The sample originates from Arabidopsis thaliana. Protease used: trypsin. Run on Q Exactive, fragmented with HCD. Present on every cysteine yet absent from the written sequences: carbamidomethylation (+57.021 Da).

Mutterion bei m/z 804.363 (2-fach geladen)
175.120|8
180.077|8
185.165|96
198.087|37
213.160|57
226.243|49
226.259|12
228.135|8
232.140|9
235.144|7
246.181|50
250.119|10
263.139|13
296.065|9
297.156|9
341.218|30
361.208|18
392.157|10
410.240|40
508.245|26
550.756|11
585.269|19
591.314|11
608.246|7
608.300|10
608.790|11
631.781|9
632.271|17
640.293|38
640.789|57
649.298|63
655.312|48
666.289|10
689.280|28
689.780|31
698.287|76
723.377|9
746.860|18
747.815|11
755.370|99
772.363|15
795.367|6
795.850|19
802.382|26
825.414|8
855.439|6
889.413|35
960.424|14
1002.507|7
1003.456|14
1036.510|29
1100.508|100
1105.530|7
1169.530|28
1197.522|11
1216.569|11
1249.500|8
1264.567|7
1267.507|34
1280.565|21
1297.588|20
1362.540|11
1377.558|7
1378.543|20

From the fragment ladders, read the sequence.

Precursor: m/z 804.363; charge: 2+; neutral mass: 1606.711 Da.

Beginning at water plus a proton (19.018), read the y ions from the C-terminus:
y2 246.181: +227.163 = a mass that would fit K + V
y3 361.208: +115.027 = D
y4 508.245: +147.037 = M(+15.99)
y5 655.312: +147.067 = F
y6 802.382: +147.070 = F
y7 889.413: +87.031 = S
y8 1003.456: +114.043 = N
y9 1100.508: +97.052 = P
y10 1267.507: +166.999 = S(+79.97)
The last y ion falls 340.21 short of MH+, which corresponds to a stretch that the mass alone does not identify

b ions: N-terminus first, starting mass one proton (1.007):
b2 213.160: +212.153 = a mass that would fit L/I + V
b3 341.218: +128.058 = Q
b(n) 1362.540: +1021.322 = a stretch that the mass alone does not identify
Going from the last b ion to the whole peptide (MH+ minus water): 227.17 = a mass that would fit K + V

Putting the steps together: <gap 212.153>QS(+79.97)PNSFFM(+15.99)D<gap 227.163>. This is not a full sequence.

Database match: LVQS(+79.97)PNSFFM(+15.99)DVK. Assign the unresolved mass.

- LV: calculated 212.152, observed 212.153
- VK: calculated 227.163, observed 227.163
Peptide mass: 1606.710 Da (calculated).

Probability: 99%
Peak annotations:
y2 +VK: 246.181
y3 +D: 361.208
y4 +M(+15.99): 508.245
y5 +F: 655.312
y6 +F: 802.382
y7 +S: 889.413
y8 +N: 1003.456
y9 +P: 1100.508
y9++: 550.756
y10 +S(+79.97): 1267.507
y11++ +Q: 698.287
y12++ +V: 747.815
b2 +LV: 213.160
b3 +Q: 341.218
b11: 1362.540
y5-CH4SO: 591.314
y7-CH4SO: 825.414
y9-CH4SO: 1036.510
y10-H3PO4: 1169.530
y10-H2O: 1249.500
y10-H3PO4++: 585.269
y11-H3PO4: 1297.588
y11-H2O: 1377.558
y11-NH3: 1378.543
y11-H3PO4++: 649.298
y11-CH4SO++: 666.289
y11-H2O++: 689.280
y11-NH3++: 689.780
b4-H3PO4: 410.240
b8-H3PO4: 855.439
b9-H3PO4: 1002.507
b11-H3PO4: 1264.567
a2: 185.165
prec-H3PO4++: 755.370
prec-CH4SO++: 772.363
prec-NH3++: 795.850
internal VQ: 228.135
internal QS(+79.97): 296.065